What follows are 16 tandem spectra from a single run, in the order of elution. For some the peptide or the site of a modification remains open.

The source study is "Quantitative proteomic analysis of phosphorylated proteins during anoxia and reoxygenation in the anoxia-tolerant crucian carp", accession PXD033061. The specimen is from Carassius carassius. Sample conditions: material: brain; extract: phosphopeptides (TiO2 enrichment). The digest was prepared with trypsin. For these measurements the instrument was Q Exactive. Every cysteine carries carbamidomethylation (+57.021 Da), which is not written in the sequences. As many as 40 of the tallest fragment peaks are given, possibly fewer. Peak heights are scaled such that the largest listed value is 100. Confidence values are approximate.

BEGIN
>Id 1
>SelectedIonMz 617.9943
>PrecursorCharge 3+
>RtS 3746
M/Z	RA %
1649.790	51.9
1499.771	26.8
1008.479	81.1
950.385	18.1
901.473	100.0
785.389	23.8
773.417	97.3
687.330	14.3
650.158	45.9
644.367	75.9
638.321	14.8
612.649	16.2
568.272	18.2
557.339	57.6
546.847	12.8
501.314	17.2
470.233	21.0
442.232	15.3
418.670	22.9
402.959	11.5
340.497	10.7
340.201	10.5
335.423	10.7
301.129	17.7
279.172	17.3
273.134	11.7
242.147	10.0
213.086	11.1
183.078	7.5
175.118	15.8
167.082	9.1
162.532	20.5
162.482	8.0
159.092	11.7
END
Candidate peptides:
* RKSSVS[Phospho]ILQESPLATR: very low
* RKS[Phospho]SVSILQESPLATR: very low
* RKSS[Phospho]VSILQESPLATR: very low
Same sequence; the site is what is uncertain.
Fragment annotation, assuming the first: {"901.473": "y8", "773.417": "y7", "644.367": "y6", "557.339": "y5", "279.172": "y5^2", "175.118": "y1", "442.232": "y8-H2O^2", "242.147": "internal LQ"}

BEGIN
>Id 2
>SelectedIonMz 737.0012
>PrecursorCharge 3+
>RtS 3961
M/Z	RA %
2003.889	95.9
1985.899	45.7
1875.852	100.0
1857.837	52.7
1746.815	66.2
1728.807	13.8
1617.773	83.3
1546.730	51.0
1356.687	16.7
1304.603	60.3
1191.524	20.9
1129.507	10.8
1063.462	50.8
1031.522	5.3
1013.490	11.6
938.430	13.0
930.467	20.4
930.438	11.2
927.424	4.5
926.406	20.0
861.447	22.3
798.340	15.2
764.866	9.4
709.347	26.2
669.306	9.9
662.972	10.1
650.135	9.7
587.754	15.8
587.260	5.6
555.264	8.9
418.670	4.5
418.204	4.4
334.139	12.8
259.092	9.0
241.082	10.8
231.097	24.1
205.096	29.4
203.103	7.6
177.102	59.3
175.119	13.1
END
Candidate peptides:
* GFEEEAELLQHQENHAGDR: high
Chemical formula: C92H137N29O35
Share of listed intensity explained: 75%
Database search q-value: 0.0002
Fragment annotation: {"1875.852": "y16", "1617.773": "y14", "1746.815": "y15", "1304.603": "y11", "177.102": "a2", "1857.837": "y16-H2O", "1546.730": "y13", "1063.462": "y9", "205.096": "b2", "709.347": "y12^2", "231.097": "internal EE-CO", "1191.524": "y10", "926.406": "y8", "587.754": "y10-NH3^2", "798.340": "y7", "1728.807": "y15-H2O", "175.119": "y1", "938.430": "y16^2", "334.139": "b3", "1129.507": "b10-NH3", "241.082": "internal EE-H2O", "669.306": "y6", "764.866": "y13-H2O^2", "259.092": "internal EE", "555.264": "y5", "587.260": "y10-H2O^2", "418.204": "y4"}

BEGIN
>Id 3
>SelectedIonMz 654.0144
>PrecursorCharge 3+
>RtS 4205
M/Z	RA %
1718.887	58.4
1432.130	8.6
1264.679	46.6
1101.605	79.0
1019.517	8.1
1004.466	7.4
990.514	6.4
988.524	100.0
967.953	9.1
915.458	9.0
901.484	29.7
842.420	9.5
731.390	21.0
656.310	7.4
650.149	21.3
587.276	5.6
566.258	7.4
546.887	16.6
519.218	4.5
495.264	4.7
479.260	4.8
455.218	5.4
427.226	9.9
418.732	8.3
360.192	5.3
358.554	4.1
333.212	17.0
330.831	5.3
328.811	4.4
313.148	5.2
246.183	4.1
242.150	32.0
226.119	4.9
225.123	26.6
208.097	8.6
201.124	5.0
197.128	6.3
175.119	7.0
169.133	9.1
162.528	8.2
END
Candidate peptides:
* LQSGGGPVYISGQHFVSVK: fairly high
Chemical formula: C89H138N24O26
Share of listed intensity explained: 68%
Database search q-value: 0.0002
Fragment annotation: {"988.524": "y9", "1101.605": "y10", "1718.887": "y17", "1264.679": "y11", "242.150": "b2", "901.484": "y8", "225.123": "b2-NH3", "333.212": "y3", "842.420": "b9-NH3", "169.133": "internal PV-CO", "915.458": "y18-NH3^2", "197.128": "internal PV", "360.192": "internal PVY", "201.124": "internal IS", "246.183": "y2"}

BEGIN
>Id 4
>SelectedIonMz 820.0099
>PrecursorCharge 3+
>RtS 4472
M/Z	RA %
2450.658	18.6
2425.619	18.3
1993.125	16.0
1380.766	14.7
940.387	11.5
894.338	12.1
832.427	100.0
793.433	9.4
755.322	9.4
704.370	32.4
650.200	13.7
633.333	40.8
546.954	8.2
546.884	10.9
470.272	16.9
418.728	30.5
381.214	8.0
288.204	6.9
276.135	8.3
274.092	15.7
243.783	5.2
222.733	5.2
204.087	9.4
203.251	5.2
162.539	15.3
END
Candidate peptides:
* RVVDYAQFQES[Phospho]DDADEEYAK: fairly high
Chemical formula: C102H149N26O43P
Share of listed intensity explained: 49%
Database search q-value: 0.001
Fragment annotation: {"832.427": "b7", "633.333": "b5", "704.370": "b6", "470.272": "b4", "940.387": "y8", "276.135": "internal QF", "381.214": "y3"}

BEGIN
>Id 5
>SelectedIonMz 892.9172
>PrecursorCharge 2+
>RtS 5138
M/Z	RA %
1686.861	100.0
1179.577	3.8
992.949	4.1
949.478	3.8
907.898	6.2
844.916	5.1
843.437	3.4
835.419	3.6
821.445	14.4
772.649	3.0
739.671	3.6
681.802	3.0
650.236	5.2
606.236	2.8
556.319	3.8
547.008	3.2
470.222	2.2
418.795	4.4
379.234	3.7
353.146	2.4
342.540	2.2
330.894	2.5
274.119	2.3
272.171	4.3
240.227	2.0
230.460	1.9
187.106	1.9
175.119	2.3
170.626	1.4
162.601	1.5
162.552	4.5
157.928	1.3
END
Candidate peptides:
* [Gln->pyro-Glu]-QLS[Phospho]LTETQHQANVPR: low
* [Gln->pyro-Glu]-QLSLT[Phospho]ETQHQANVPR: low
Same sequence; the site is what is uncertain.
Fragment annotation, assuming the first: {"821.445": "y7", "272.171": "y2", "556.319": "y5", "949.478": "y8", "1179.577": "y10", "175.119": "y1"}

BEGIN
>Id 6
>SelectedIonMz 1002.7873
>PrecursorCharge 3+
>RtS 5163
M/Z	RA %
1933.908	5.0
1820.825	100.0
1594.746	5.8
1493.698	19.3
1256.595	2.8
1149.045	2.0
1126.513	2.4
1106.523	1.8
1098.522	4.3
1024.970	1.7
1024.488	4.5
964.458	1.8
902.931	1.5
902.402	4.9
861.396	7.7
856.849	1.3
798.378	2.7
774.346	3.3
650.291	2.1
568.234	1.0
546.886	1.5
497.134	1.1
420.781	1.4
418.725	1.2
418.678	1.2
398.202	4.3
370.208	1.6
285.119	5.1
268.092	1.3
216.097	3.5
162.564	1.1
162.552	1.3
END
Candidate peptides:
* SQS[Phospho]LTNTFNIPETPAAQHQSPSQDEAK: medium
* SQSLTNT[Phospho]FNIPETPAAQHQSPSQDEAK: very low
* SQSLT[Phospho]NTFNIPETPAAQHQSPSQDEAK: very low
* S[Phospho]QSLTNTFNIPETPAAQHQSPSQDEAK: very low
Same sequence; the site is what is uncertain.
Fragment annotation, assuming the first: {"1493.698": "y14", "861.396": "y8", "1594.746": "y15", "285.119": "b3-H3PO4", "1024.488": "y19^2", "398.202": "b4-H3PO4", "216.097": "b2", "1126.513": "y10"}

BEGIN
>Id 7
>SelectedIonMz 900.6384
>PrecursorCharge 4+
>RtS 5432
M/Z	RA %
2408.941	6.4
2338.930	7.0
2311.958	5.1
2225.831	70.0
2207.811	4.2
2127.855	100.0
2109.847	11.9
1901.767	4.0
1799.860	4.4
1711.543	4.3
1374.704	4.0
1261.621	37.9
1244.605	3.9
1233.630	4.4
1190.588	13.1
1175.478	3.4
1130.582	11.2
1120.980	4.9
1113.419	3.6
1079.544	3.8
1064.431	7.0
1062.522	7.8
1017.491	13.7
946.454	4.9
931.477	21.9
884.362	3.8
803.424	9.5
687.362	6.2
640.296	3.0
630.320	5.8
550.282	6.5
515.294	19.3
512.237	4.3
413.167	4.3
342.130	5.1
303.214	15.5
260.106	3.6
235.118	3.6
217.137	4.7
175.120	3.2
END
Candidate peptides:
* MLPHAPGVQMQAIPEDAVQEDS[Phospho]GDEEDDPDKR: fairly high
Chemical formula: C145H228N41O60PS2
Share of listed intensity explained: 85%
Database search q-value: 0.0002
Fragment annotation: {"2127.855": "y19-H3PO4", "2225.831": "y19", "1261.621": "b12", "931.477": "b9", "515.294": "y4", "303.214": "y2", "1190.588": "b11", "803.424": "b8", "1062.522": "b10", "1064.431": "y19-H3PO4^2", "2338.930": "y20", "550.282": "b5", "630.320": "y5", "342.130": "internal PED", "2311.958": "y21-H3PO4", "1120.980": "y20-H3PO4^2", "217.137": "a2", "1233.630": "a12", "413.167": "internal PEDA", "512.237": "internal PEDAV", "2207.811": "y19-H2O", "1374.704": "b13", "1901.767": "y17-H3PO4", "1244.605": "b12-NH3", "260.106": "internal QM", "235.118": "internal PH", "1113.419": "y19^2", "1175.478": "y10", "175.120": "y1", "640.296": "internal PEDAVQ"}

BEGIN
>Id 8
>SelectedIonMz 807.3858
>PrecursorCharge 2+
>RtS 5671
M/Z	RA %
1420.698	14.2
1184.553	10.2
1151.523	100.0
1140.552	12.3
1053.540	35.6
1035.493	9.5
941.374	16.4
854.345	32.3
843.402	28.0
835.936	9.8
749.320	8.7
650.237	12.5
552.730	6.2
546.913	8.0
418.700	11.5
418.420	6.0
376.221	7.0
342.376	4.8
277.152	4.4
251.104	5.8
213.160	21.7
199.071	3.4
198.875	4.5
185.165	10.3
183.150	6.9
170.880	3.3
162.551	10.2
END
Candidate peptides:
* VLYSPISPCVS[Phospho]PSK: low
* VLYSPISPCVSPS[Phospho]K: very low
Same sequence; the site is what is uncertain.
Fragment annotation, assuming the first: {"1151.523": "y10", "1053.540": "y10-H3PO4", "854.345": "y7", "843.402": "y8-H3PO4", "213.160": "b2", "941.374": "y8", "1140.552": "y11-H3PO4", "185.165": "a2", "376.221": "b3", "251.104": "internal YS", "277.152": "internal LY"}

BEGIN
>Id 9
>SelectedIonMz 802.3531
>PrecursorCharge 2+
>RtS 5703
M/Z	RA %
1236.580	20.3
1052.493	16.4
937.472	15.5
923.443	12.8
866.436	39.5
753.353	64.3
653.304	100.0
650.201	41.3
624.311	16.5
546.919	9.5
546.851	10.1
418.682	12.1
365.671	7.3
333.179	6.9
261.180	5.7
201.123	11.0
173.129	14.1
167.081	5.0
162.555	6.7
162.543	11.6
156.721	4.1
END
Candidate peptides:
* TVS[Phospho]PSDALESNFTR: high
Chemical formula: C64H103N18O28P
Share of listed intensity explained: 69%
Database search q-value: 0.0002
Fragment annotation: {"653.304": "y12-H3PO4^2", "753.353": "y6", "866.436": "y7", "1236.580": "y11", "624.311": "y5", "1052.493": "y9", "937.472": "y8", "173.129": "a2", "201.123": "b2"}

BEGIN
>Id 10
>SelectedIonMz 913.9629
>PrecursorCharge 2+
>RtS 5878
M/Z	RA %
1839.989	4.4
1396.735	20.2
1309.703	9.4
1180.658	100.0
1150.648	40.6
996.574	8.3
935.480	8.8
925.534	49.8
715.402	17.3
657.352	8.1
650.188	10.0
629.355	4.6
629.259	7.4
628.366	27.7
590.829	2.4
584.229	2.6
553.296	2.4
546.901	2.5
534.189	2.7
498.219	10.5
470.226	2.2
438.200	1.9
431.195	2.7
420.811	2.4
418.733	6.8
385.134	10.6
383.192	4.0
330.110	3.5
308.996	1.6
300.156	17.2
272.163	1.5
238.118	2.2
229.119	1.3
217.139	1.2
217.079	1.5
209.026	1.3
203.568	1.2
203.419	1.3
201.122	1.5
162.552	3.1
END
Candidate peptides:
* ADIMSEPSAPISPGLDVK: fairly high
Chemical formula: C79H131N19O28S
Share of listed intensity explained: 67%
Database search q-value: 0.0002
Fragment annotation: {"1180.658": "y12", "925.534": "y9", "628.366": "y6", "1396.735": "y14", "715.402": "y7", "300.156": "b3", "1309.703": "y13", "996.574": "y10", "629.259": "b6-H2O", "383.192": "internal PGLD", "431.195": "b4", "590.829": "y12^2", "553.296": "internal PSAPIS", "201.122": "internal IS", "272.163": "a3", "229.119": "internal DI"}

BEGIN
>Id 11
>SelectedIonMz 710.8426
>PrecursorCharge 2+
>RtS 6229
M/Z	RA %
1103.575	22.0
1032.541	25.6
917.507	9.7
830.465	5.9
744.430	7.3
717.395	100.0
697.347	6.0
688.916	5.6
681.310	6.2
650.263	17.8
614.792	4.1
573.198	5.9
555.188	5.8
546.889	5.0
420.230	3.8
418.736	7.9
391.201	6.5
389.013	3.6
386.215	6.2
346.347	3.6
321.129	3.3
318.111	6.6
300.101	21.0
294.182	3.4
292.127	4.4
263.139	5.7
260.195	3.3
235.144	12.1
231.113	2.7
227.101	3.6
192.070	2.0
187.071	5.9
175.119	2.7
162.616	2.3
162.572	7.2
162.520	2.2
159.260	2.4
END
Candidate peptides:
* EGMADSLPSLCLK: high
Chemical formula: C59H101N15O21S2
Share of listed intensity explained: 60%
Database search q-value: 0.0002
Fragment annotation: {"717.395": "y6", "1032.541": "y9", "1103.575": "y10", "300.101": "b3-H2O", "917.507": "y8", "318.111": "b3", "573.198": "b6-H2O", "187.071": "b2", "830.465": "y7", "420.230": "y3", "260.195": "y2"}

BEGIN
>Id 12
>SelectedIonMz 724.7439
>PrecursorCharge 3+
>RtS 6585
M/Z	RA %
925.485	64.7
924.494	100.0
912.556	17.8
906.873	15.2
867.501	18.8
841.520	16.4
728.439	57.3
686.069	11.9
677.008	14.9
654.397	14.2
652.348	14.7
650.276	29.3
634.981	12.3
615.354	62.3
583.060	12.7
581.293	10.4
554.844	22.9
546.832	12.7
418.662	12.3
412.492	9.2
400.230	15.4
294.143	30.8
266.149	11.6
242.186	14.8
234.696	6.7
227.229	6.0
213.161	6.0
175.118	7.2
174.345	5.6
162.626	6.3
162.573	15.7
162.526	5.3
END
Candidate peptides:
* LKVGSTSLPT[Phospho]PVALISKPQR: medium
* LKVGSTS[Phospho]LPTPVALISKPQR: very low
* LKVGS[Phospho]TSLPTPVALISKPQR: very low
* LKVGST[Phospho]SLPTPVALISKPQR: very low
Same sequence; the site is what is uncertain.
Fragment annotation, assuming the first: {"615.354": "y5", "728.439": "y6", "554.844": "y10^2", "867.501": "y17-H3PO4^2", "912.556": "y8", "841.520": "y7", "400.230": "y3", "242.186": "b2", "581.293": "b11^2", "175.118": "y1"}

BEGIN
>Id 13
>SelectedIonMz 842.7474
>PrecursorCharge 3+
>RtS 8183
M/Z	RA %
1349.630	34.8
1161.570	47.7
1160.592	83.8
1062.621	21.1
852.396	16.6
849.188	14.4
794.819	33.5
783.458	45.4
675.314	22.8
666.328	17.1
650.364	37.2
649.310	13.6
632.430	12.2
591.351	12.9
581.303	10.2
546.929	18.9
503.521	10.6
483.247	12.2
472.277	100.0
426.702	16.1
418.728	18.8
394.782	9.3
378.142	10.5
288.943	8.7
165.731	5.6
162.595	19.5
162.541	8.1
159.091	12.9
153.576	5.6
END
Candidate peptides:
* QHGTELWLDSQAPLS[Phospho]PTLPLDK: fairly high
Chemical formula: C110H173N28O38P
Share of listed intensity explained: 50%
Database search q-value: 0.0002
Fragment annotation: {"472.277": "y4", "1160.592": "y10", "783.458": "y7", "675.314": "b12-NH3^2", "1062.621": "y10-H3PO4", "852.396": "b7", "426.702": "b7^2", "159.091": "W immonium", "483.247": "b8^2", "378.142": "internal PLS[Phospho]"}

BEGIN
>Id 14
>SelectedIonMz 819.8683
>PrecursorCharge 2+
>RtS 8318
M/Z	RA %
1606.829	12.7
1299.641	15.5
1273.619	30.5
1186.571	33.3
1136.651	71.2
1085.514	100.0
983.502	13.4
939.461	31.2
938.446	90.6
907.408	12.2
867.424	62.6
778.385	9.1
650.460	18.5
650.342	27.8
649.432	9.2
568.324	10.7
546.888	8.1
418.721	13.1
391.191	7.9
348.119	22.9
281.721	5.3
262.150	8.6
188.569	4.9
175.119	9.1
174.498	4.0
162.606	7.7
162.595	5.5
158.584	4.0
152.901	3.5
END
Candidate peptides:
* DSYSTFASEFLESR: high
Chemical formula: C72H103N17O27
Share of listed intensity explained: 56%
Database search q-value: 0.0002
Fragment annotation: {"1085.514": "y9", "938.446": "y8", "867.424": "y7", "1186.571": "y10", "1273.619": "y11", "348.119": "b3-H2O", "175.119": "y1", "262.150": "y2", "391.191": "y3"}

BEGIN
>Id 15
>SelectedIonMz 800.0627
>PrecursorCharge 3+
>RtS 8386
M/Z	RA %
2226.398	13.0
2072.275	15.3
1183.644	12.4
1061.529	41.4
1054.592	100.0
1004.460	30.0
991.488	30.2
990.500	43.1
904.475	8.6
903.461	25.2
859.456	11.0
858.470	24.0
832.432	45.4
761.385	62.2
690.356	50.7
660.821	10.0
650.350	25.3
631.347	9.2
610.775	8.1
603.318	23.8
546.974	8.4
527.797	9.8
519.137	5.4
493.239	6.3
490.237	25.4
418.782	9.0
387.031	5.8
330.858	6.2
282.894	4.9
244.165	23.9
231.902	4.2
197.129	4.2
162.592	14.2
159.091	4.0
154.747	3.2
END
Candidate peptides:
* KSWDSLSEAFSVASAAASLSNNR: fairly high
Chemical formula: C102H160N30O37
Share of listed intensity explained: 51%
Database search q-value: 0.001
Fragment annotation: {"761.385": "y7", "690.356": "y6", "832.432": "y8", "990.500": "y10", "1061.529": "y11", "1004.460": "b9", "490.237": "y4", "903.461": "y9", "603.318": "y5", "660.821": "b12-NH3^2", "610.775": "b11-H2O^2", "159.091": "W immonium"}

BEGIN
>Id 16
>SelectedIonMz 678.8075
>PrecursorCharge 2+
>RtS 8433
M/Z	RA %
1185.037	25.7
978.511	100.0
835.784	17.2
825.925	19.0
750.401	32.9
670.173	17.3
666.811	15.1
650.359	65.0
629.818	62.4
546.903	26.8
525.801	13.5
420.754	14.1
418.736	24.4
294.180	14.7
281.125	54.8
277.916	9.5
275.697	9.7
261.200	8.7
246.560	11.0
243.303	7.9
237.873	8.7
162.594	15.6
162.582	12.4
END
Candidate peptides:
* S[Phospho]PNEVVEDLFK: fairly high
Chemical formula: C57H90N13O23P
Share of listed intensity explained: 45%
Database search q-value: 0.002
Fragment annotation: {"978.511": "y8", "629.818": "prec-H3PO4^2", "281.125": "b3-H3PO4", "750.401": "y6", "294.180": "y2"}